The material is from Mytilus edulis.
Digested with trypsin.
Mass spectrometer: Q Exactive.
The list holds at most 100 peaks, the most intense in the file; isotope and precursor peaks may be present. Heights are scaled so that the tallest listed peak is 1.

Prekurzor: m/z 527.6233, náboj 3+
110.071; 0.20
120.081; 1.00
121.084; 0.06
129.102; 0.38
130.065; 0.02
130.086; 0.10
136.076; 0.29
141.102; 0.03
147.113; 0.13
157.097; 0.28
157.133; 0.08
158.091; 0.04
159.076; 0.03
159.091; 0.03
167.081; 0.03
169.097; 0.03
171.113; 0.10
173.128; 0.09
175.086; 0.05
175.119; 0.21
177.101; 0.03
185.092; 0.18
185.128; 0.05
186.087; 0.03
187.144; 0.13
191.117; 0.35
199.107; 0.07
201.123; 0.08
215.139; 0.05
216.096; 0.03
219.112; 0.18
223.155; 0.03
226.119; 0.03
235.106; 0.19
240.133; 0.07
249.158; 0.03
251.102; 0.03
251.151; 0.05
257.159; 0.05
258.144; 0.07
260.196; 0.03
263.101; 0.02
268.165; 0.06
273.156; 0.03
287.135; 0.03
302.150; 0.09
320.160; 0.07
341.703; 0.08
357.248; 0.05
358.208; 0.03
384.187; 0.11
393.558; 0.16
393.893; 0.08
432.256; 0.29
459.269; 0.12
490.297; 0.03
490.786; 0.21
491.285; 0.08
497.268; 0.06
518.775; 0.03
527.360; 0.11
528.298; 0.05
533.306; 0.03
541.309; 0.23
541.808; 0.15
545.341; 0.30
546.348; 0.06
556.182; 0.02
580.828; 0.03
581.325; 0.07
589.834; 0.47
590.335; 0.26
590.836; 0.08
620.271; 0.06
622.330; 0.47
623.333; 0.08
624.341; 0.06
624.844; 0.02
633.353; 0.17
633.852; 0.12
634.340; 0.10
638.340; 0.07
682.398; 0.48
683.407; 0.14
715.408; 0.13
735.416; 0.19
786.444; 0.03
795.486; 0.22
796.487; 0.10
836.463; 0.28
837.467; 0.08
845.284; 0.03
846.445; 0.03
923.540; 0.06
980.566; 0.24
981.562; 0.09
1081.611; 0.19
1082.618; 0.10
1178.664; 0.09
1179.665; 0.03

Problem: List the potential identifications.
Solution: FAPSPTGQLHLGSLR - 99%

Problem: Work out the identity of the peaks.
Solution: 110.071 = Imm-H, 120.081 = Imm-F, 121.084 = Imm-F isotope, 141.102 = int AP-CO, 157.097 = int PS-CO, 158.091 = y(1)-NH3, 159.076 = int TG, 167.081 = int PS-H2O, 169.097 = int AP, 171.113 = int LG, 173.128 = int SL-CO, 175.119 = y(1), 185.092 = int PS, 186.087 = int GQ, 191.117 = a(2), 199.107 = int PT, 201.123 = int SL, 219.112 = b(2), 223.155 = int LH-CO, 240.133 = int LGS-H2O, 251.151 = int LH, 258.144 = int LGS, 287.135 = int TGQ, 341.703 = y(6)²⁺, 358.208 = y(3)-NH3, 384.187 = int PTGQ, 432.256 = y(4), 490.786 = y(9)²⁺, 491.285 = y(9)²⁺ isotope, 497.268 = int PTGQL, 541.309 = y(10)²⁺, 541.808 = y(10)²⁺ isotope, 545.341 = y(5), 546.348 = y(5) isotope, 580.828 = y(11)-H2O²⁺, 581.325 = y(11)-NH3²⁺, 589.834 = y(11)²⁺, 590.335 = y(11)²⁺ isotope, 590.836 = y(11)²⁺ 2nd isotope, 633.353 = y(12)²⁺, 633.852 = y(12)²⁺ isotope, 682.398 = y(6), 683.407 = y(6) isotope, 795.486 = y(7), 796.487 = y(7) isotope, 923.540 = y(8), 980.566 = y(9), 981.562 = y(9) isotope, 1081.611 = y(10), 1082.618 = y(10) isotope, 1178.664 = y(11), 1179.665 = y(11) isotope

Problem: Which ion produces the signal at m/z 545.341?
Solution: The ion observed at m/z 545.341 is y(5). It represents the last 5 residues (LGSLR), charge 1+.

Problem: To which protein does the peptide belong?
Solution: Nondiscriminating glutamyl-tRNA synthetase EARS2, mitochondrial (MEDL_27863, A0A8S3RYE7), residues 36 to 50.